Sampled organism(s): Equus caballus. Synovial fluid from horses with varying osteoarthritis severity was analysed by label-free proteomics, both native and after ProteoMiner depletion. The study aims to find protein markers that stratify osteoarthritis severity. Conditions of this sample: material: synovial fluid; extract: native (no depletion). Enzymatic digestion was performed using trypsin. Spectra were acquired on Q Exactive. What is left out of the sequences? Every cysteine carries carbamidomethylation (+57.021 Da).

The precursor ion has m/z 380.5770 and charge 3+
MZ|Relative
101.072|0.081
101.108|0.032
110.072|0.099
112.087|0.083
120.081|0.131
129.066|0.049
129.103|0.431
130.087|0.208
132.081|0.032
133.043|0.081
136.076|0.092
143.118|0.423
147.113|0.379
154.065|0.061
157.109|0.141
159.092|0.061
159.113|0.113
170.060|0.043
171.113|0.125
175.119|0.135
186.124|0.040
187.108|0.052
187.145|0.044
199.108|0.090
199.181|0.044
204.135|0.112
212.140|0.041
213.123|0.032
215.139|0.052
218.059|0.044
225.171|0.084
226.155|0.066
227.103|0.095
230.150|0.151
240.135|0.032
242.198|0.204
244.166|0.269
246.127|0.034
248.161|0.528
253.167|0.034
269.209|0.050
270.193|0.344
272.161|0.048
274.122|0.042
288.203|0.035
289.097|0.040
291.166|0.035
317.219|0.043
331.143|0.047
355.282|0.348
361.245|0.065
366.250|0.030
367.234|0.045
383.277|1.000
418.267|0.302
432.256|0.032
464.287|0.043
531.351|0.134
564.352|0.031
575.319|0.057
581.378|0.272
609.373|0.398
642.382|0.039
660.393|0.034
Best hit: RILPELGITK
Estimated confidence: 0.99
Chemical formula: C52H94N14O14; Calculated monoisotopic mass: 1138.7074 Da; Mass error: +1.6 ppm; Share of listed intensity explained: 70%; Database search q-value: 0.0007; Organism: Equus caballus; Precursor neutral mass: 1138.709 Da
Labelled peaks: 383.28 = b3 | 248.16 = y2 | 129.10 = y1-H2O | 143.12 = int LG-CO | 609.37 = b5 | 147.11 = y1 | 355.28 = a3 | 270.19 = b2 | 418.27 = y4 | 581.38 = a5 | 130.09 = y1-NH3 | 242.20 = a2 | 230.15 = y2-H2O | 531.35 = y5 | 171.11 = int LG | 227.10 = int PE | 199.11 = int PE-CO | 112.09 = R-NH3 immonium | 361.25 = y3 | 215.14 = int IT | 272.16 = int GIT | 187.15 = int IT-CO | 642.38 = y6-H2O | 660.39 = y6 | 253.17 = b2-NH3 | 101.11 = K immonium | 366.25 = b3-NH3